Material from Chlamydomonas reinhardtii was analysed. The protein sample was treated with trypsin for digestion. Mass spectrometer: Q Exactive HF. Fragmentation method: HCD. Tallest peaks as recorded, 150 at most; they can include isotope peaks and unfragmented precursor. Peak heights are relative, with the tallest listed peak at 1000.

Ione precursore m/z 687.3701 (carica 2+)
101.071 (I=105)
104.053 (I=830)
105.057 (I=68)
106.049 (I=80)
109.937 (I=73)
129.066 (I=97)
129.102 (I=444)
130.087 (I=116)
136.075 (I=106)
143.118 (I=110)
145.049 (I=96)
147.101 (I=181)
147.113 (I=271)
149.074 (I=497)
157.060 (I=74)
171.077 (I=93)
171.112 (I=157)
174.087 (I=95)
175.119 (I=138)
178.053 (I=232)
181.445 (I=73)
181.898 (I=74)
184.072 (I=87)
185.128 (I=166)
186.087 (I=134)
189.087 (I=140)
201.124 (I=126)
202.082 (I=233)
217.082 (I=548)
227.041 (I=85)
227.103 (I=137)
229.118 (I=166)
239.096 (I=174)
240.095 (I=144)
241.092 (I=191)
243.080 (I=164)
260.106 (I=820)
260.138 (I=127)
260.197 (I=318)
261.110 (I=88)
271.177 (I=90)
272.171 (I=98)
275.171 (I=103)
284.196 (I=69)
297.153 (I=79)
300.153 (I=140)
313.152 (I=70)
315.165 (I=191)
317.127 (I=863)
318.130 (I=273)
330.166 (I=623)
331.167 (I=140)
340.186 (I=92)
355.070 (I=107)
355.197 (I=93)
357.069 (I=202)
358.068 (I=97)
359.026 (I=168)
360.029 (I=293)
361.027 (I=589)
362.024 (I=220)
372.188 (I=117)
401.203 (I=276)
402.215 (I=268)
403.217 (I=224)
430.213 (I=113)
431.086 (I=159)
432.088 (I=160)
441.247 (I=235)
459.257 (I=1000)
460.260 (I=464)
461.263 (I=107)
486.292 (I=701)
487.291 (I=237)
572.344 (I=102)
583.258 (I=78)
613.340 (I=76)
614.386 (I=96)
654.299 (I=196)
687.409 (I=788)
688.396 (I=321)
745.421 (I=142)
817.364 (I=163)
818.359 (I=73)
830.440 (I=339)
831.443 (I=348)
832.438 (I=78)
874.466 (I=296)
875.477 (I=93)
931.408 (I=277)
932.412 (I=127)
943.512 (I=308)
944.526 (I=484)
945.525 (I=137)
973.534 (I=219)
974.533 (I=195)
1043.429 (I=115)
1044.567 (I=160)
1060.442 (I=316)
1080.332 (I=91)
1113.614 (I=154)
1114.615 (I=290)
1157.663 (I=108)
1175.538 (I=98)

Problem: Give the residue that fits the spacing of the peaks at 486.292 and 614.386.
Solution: The separation is 128.094, consistent with lysine (K) at residue mass 128.095.

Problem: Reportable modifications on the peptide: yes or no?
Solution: No, nothing to report.

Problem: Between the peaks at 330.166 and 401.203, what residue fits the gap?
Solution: Gap: 71.037 | Match: alanine (A) | Residue mass: 71.037

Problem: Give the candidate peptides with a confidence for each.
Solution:
1. TDLAVEMKPEIK (0.99)

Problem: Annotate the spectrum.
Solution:
| m/z | ion |
|---|---|
| 104.053 | imm M |
| 486.292 | y4 |
| 330.166 | b3 |
| 217.082 | b2 |
| 129.102 | y1-H2O |
| 260.197 | y2 |
| 874.466 | y7 |
| 401.203 | b4 |
| 147.113 | y1 |
| 487.291 | y4 isotope |
| 973.534 | y8 |
| 974.533 | y8 isotope |
| 1044.567 | y9 |
| 745.421 | y6 |
| 189.087 | a2 |
| 300.153 | internal-DLA |
| 331.167 | b3 isotope |
| 130.087 | y1-NH3 |
| 1157.663 | y10 |
| 614.386 | y5 |
| 355.197 | internal-KPE |
| 875.477 | y7 isotope |
| 340.186 | internal-PEI |
| 284.196 | internal-LAV |
| 105.057 | imm M isotope |
Probable co-eluting peptide: MQGIIGSNLPSQK [z=2] - b2 260.106, y2 275.171, b3 317.127, b4 430.213, y4 459.257, y8 830.440